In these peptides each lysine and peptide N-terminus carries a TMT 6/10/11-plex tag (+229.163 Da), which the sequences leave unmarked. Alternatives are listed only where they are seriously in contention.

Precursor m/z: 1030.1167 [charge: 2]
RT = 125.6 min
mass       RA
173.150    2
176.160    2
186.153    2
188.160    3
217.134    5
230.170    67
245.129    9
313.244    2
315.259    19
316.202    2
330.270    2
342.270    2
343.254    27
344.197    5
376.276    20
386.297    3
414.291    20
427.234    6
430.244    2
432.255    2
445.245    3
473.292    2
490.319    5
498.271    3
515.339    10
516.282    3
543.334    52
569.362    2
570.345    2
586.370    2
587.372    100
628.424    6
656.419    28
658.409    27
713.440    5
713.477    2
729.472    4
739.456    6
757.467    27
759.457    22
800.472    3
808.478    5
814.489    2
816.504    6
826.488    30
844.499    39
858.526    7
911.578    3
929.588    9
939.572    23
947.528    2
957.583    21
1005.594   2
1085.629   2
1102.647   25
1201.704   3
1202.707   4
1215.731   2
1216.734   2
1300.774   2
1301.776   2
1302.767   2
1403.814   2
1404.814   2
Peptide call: IAELTSLPFVTAPNK
Confidence in the match: 99%
Mods: only the fixed ones
Theoretical neutral mass: 2058.2131 Da
Precursor error: +2.8 ppm
Intensity explained: 93%
Backbone bonds with an ion: 14 of 14
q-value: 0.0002
Source protein: fumarate hydratase (Fum1, Q8SXM1)
Location: 282-296
Residues the ladder does not order: none
Ion assignments: 376.276 is y1, 490.319 is y2, 587.372 is y3, 658.409 is y4, 759.457 is y5, 858.526 is y6, 1005.594 is y7, 1102.647 is y8, 1215.731 is y9, 1302.767 is y10, 1403.814 is y11, 343.254 is b1, 414.291 is b2, 543.334 is b3, 656.419 is b4, 757.467 is b5, 844.499 is b6, 957.583 is b7, 1201.704 is b9, 1300.774 is b10, 473.292 is y2-NH3, 569.362 is y3-H2O, 570.345 is y3-NH3, 1085.629 is y8-NH3, 739.456 is b5-H2O, 826.488 is b6-H2O, 939.572 is b7-H2O, 315.259 is a1, 386.297 is a2, 515.339 is a3, 628.424 is a4, 729.472 is a5, 816.504 is a6, 929.588 is a7, 217.134 is int(PF-CO), 245.129 is int(PF), 344.197 is int(PFV), 445.245 is int(SLPF), 516.282 is int(PFVTA), 230.170 is intact tag, 1202.707 is b9 isotope, 1216.734 is y9 isotope, 1301.776 is b10 isotope, 1404.814 is y11 isotope

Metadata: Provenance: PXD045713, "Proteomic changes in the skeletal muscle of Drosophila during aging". Organism: Drosophila melanogaster. Recorded for this sample: run type: fraction series; strain: w1118; material: thorax (skeletal muscle), male; mixed conditions: age 1 week and 8 weeks; fraction: 13. Proteins were proteolysed with trypsin. Fragmentation: HCD; instrument: Orbitrap Fusion.